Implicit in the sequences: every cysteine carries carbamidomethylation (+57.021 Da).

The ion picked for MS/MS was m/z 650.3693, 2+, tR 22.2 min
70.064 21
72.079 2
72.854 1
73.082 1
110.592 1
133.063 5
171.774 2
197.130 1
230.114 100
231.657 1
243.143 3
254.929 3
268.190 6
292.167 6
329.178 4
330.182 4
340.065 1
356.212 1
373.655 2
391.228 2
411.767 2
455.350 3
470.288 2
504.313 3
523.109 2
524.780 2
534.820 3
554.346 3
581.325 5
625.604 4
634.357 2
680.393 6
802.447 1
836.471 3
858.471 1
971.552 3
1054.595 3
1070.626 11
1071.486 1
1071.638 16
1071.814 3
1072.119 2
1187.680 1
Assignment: AGTVIANIAKDAR (prob. 55%); something unlisted (prob. 45%)
Neutral mass: 1298.724 Da
Peak assignments: {"immonium V": 72.079, "b3": 230.114, "b4": 329.178, "b10^2+": 470.288, "y8": 858.471, "y9": 971.552, "b11": 1054.595, "y10": 1070.626}

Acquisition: Proteins were subjected to digestion with trypsin. Fragmentation was carried out by CID.